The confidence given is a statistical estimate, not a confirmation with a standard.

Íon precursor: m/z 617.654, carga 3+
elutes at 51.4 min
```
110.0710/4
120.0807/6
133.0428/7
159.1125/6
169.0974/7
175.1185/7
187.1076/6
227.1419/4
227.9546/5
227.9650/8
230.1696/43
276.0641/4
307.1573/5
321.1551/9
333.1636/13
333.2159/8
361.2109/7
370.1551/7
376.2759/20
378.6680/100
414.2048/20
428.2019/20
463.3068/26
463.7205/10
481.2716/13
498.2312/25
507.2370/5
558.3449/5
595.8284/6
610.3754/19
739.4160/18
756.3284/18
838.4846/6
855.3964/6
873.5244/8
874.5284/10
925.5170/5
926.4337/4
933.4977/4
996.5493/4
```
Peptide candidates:
- [TMT6plex]-NHC[Carbamidomethyl]DVASVEFSK[TMT6plex], 99%
Modified residues: a TMT 6/10/11-plex tag on the N-terminus, carbamidomethylation on C3 and a TMT 6/10/11-plex tag on K12; Calculated monoisotopic mass: 1849.9398 Da; Cleavages seen: 10 of 11; From protein: Coronin (pod1, D6W4T8); Residues: 1126-1137; Organism: Drosophila melanogaster
Labelled peaks: {"376.2759": "y1 +K[TMT6plex]", "463.3068": "y2 +S", "610.3754": "y3 +F", "739.4160": "y4 +E", "838.4846": "y5 +V", "925.5170": "y6 +S", "996.5493": "y7 +A", "481.2716": "b2 +[TMT6plex]-NH", "321.1551": "b3^2+ +C[Carbamidomethyl]", "756.3284": "b4 +D", "378.6680": "b4^2+", "855.3964": "b5 +V", "428.2019": "b5^2+", "926.4337": "b6 +A", "463.7205": "b6^2+", "507.2370": "b7^2+ +S", "361.2109": "y4-H2O^2+", "370.1551": "b4-NH3^2+", "498.2312": "b7-H2O^2+", "159.1125": "int. SV-CO", "169.0974": "int. SV-H2O", "187.1076": "int. SV", "276.0641": "int. C[Carbamidomethyl]D", "110.0710": "H immonium", "120.0807": "F immonium", "133.0428": "C(cam) immonium", "230.1696": "whole tag"}

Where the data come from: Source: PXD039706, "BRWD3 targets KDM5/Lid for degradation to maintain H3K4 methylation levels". Organism: Drosophila melanogaster. The sample: material: embryos; time: 18-24 h after egg laying; extract: anti-HA immunoprecipitation; mixed conditions: BRWD3-HA IP and Oregon-R control IP, 3 replicates each. Protease for the digest: trypsin. Data were collected with HCD fragmentation on Orbitrap Fusion.